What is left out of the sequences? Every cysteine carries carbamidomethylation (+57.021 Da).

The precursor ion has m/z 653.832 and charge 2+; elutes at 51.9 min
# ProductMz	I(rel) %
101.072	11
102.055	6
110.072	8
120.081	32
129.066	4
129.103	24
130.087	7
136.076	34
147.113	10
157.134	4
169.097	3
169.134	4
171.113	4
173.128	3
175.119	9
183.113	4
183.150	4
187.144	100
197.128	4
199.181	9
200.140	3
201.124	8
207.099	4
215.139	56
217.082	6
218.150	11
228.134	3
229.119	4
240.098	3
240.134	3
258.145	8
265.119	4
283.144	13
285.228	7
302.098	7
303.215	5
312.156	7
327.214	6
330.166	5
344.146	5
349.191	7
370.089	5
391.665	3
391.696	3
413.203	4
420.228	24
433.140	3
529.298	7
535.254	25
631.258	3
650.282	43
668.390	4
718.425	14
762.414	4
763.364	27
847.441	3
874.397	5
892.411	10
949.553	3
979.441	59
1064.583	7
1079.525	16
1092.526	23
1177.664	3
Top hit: TLISELN(deam)DAMAK
Probability: 99%
Matched intensity: 65% | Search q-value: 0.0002 | Order not shown by the fragments: T1-L2
Peak identities: 147.113 y1; 218.150 y2; 349.191 y3; 420.228 y4; 535.254 y5; 650.282 y6; 763.364 y7; 892.411 y8; 979.441 y9; 1092.526 y10; 215.139 b2; 129.103 y1-18; 130.087 y1-17; 200.140 y2-18; 201.124 y2-17; 874.397 y8-18; 197.128 b2-18; 187.144 a2; 217.082 SE internal; 229.119 LN(deam) internal; 302.098 N(deam)DA internal; 312.156 ISE-18 internal; 330.166 ISE internal; 344.146 LN(deam)D internal; 433.140 N(deam)DAM internal; 102.055 imm. E

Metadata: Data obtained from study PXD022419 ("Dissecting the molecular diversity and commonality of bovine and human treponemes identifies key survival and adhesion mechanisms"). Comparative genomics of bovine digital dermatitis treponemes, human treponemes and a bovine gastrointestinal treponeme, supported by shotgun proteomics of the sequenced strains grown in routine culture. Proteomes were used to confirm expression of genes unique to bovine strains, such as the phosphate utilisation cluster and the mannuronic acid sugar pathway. The sample: organism: Treponema phagedenis; material: cell pellet. Cleaved with trypsin. The instrument used was Q Exactive.